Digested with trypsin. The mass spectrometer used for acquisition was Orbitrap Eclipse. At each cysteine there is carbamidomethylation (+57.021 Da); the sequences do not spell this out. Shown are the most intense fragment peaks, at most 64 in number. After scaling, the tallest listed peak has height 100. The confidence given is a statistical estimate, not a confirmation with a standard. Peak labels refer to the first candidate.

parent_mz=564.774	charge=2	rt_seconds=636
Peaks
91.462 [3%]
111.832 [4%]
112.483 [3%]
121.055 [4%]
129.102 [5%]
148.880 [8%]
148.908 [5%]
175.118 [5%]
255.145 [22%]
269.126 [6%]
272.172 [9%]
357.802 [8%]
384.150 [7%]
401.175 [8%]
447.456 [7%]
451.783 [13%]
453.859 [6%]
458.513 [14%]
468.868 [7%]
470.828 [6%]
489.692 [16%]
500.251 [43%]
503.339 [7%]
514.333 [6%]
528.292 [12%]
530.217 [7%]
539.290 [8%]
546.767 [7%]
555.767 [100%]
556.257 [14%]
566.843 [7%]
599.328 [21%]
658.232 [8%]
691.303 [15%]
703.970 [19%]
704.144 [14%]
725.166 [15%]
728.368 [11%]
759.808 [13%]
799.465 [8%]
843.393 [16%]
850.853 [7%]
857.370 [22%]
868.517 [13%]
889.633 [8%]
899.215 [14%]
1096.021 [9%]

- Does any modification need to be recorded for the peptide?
  None.

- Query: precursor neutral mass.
  Neutral mass = 2 × (m/z − 1.00728) = 1127.533 Da.

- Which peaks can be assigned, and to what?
  - y1 +R, 175.118
- y2 +P, 272.172
- y5 +AAN, 528.292
- y6 +A, 599.328
- y7 +E, 728.368
- y8 +D, 843.393
- y9^2 +R, 500.251
- b3 +ERD, 401.175
- b4 +E, 530.217
- b8, 857.370
- y2-17, 255.145
- b2-17, 269.126
- b3-17, 384.150
- precursor-18^2, 555.767
- precursor-17^2, 556.257

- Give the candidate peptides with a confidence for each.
    ERDEAAANPR - 99%

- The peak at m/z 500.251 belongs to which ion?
  The ion y9^2 gives the peak at m/z 500.251; it corresponds to the last 9 residues (RDEAAANPR), charge 2+.

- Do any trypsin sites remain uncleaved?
  1, namely after R2.

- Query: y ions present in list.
  y1, y2, y5, y6, y7, y8 and y9.